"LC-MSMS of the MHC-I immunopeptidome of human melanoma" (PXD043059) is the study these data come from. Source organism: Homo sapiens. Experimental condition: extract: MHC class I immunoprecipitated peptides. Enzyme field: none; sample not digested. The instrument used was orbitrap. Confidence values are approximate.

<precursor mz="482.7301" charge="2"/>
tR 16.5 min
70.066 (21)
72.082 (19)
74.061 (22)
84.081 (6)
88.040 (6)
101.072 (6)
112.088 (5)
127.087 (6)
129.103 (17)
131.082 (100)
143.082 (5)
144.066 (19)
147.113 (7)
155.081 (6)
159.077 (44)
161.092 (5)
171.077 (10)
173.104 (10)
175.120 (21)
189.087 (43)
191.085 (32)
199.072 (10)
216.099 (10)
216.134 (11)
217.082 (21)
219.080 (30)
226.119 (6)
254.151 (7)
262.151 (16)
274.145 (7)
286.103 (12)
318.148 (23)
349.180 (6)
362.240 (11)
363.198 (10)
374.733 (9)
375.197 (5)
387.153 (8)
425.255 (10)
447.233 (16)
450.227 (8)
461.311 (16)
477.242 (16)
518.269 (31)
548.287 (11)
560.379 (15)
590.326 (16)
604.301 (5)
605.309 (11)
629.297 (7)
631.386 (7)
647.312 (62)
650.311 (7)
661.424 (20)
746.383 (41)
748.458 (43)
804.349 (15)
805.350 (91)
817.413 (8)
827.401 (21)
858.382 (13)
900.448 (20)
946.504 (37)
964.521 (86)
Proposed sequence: M[Oxidation]AVEAGQSR - 99%
PTMs: oxidation on M1; Molecular formula: C37H65N13O15S; Monoisotopic mass: 963.4444 Da; Backbone bonds with an ion: 7 of 8; Neutral mass: 963.446 Da
Marked peaks:
70.066 (21) <none>
72.082 (19) <imm. V>
74.061 (22) <none>
84.081 (6) <none>
88.040 (6) <none>
101.072 (6) <imm. Q>
112.088 (5) <imm. R-17>
127.087 (6) <none>
129.103 (17) <none>
131.082 (100) <none>
143.082 (5) <none>
144.066 (19) <none>
147.113 (7) <none>
155.081 (6) <b2-64>
159.077 (44) <none>
161.092 (5) <none>
171.077 (10) <none>
173.104 (10) <none>
175.120 (21) <y1>
189.087 (43) <none>
191.085 (32) <a2>
199.072 (10) <none>
216.099 (10) <none>
216.134 (11) <none>
217.082 (21) <none>
219.080 (30) <b2>
226.119 (6) <none>
254.151 (7) <b3-64>
262.151 (16) <y2>
274.145 (7) <none>
286.103 (12) <none>
318.148 (23) <b3>
349.180 (6) <none>
362.240 (11) <none>
363.198 (10) <none>
374.733 (9) <none>
375.197 (5) <none>
387.153 (8) <none>
425.255 (10) <none>
447.233 (16) <y4>
450.227 (8) <none>
461.311 (16) <none>
477.242 (16) <none>
518.269 (31) <y5>
548.287 (11) <none>
560.379 (15) <none>
590.326 (16) <none>
604.301 (5) <none>
605.309 (11) <none>
629.297 (7) <y6-18>
631.386 (7) <none>
647.312 (62) <y6>
650.311 (7) <none>
661.424 (20) <none>
746.383 (41) <y7>
748.458 (43) <none>
804.349 (15) <none>
805.350 (91) <none>
817.413 (8) <y8>
827.401 (21) <none>
858.382 (13) <none>
900.448 (20) <none>
946.504 (37) <none>
964.521 (86) <none>